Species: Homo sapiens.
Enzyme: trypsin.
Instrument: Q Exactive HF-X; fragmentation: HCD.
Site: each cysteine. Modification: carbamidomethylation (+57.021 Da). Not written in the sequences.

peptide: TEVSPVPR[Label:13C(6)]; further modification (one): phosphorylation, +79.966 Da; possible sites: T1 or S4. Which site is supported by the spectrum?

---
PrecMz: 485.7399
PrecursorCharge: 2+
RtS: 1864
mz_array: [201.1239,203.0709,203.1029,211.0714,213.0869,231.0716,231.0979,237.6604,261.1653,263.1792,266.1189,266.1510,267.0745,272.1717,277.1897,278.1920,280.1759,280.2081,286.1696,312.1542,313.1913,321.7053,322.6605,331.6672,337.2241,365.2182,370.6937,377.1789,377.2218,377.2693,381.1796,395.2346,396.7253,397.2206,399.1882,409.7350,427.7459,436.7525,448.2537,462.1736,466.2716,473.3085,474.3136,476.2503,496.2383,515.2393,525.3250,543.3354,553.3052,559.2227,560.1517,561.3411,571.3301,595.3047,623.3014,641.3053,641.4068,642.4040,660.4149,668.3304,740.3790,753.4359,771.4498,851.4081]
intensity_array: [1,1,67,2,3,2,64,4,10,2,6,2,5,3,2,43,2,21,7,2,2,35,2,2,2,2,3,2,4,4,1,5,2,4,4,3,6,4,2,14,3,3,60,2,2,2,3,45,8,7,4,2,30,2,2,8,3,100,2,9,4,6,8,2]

The peptide is TEVS[Phospho]PVPR[Label:13C(6)]; the site is S4. On the basis of b(2)+ at 231.0979, y(5)+ at 641.3053 and y(6)+ at 740.3790, the site that fits is S4, not T1.

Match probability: 99%
Marked peaks: 203.10 is a(2)+ | 213.09 is b(2)-H2O+ | 231.10 is b(2)+ | 237.66 is y(4)++ | 261.17 is y(2)-NH3+ | 267.07 is internal-VS[Phospho] | 272.17 is y(5)-H3PO4++ | 278.19 is y(2)+ | 312.15 is b(3)-H2O+ | 321.71 is y(6)-H3PO4++ | 370.69 is y(6)++ | 399.19 is b(4)-H3PO4+ | 436.75 is precursor-H3PO4++ | 474.31 is y(4)+ | 496.24 is b(5)-H3PO4+ | 543.34 is y(5)-H3PO4+ | 595.30 is b(6)-H3PO4+ | 623.30 is y(5)-H2O+ | 641.31 is y(5)+ | 642.40 is y(6)-H3PO4+ | 740.38 is y(6)+ | 771.45 is y(7)-H3PO4+ | 851.41 is y(7)-H2O+